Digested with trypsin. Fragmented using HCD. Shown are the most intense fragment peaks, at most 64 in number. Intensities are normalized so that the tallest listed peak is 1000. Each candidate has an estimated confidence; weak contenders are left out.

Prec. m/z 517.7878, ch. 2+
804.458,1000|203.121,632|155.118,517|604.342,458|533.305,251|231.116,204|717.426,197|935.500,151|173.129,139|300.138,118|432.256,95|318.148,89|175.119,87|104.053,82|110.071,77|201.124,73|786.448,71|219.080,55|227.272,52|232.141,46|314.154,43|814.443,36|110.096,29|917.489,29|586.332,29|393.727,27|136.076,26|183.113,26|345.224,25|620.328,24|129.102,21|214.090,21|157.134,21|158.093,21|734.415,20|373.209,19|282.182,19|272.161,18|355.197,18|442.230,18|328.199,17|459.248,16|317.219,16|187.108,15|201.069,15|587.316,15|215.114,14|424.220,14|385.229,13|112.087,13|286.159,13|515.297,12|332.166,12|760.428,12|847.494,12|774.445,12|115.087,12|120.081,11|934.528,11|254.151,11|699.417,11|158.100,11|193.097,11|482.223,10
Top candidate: VMSLATSIGR (0.99)
Chemical formula: C43H79N13O14S | Calculated mass: 1033.5590 Da | Cleavages seen: 9 of 9 | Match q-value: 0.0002 | Precursor neutral mass: 1033.561 Da | Order taken from the database: none
Peak identities: imm M 104.05; imm R-NH3 112.09; y1-NH3 158.09; int(SL-CO) 173.13; y1 175.12; int(SL-H2O) 183.11; int(MS-H2O) 201.07; int(SL) 201.12; a2 203.12; y2-NH3 215.11; int(MS) 219.08; b2 231.12; y2 232.14; int(SLA-H2O) 254.15; int(SLA) 272.16; b3-H2O 300.14; int(MSL-H2O) 314.15; b3 318.15; y3-NH3 328.20; int(MSL) 332.17; y3 345.22; int(SLAT) 373.21; y8-H2O++ 393.73; y4 432.26; y9-H2O++ 459.25; y5-H2O 515.30; y5 533.31; y6-H2O 586.33; y6-NH3 587.32; y6 604.34; y7-H2O 699.42; y7 717.43; y8-H2O 786.45; y8 804.46; y9-H2O 917.49; y9 935.50